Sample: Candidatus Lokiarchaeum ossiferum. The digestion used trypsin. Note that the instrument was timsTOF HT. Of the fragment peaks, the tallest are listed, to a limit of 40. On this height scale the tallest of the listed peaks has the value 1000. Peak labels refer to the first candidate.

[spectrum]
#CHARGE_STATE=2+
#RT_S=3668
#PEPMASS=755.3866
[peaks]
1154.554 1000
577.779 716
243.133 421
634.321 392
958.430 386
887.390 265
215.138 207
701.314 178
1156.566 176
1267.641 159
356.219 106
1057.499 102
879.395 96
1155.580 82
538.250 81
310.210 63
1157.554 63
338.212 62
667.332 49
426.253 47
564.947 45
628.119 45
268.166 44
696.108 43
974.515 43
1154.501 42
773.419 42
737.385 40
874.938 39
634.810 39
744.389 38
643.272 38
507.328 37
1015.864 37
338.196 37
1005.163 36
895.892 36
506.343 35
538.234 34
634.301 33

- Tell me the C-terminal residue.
  Lysine [K].

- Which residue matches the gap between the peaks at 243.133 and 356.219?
  The two peaks differ by 113.086; this matches leucine or isoleucine (L/I), residue mass 113.084.

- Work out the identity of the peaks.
  a2: 215.138
b2: 243.133
internal PVA: 268.166
internal LPV: 310.210
b3: 356.219
y4: 538.250
y9²⁺: 577.779
y10²⁺: 634.321
y5: 701.314
y6: 887.390
y7: 958.430
y8: 1057.499
y9: 1154.554
y10: 1267.641

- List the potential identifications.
  EILPVAWYFDEK
Match probability: 99%

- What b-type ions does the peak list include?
  b2 and b3.

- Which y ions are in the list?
  y4, y5, y6, y7, y8, y9 and y10.

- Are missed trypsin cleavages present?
  Missed cleavages: none.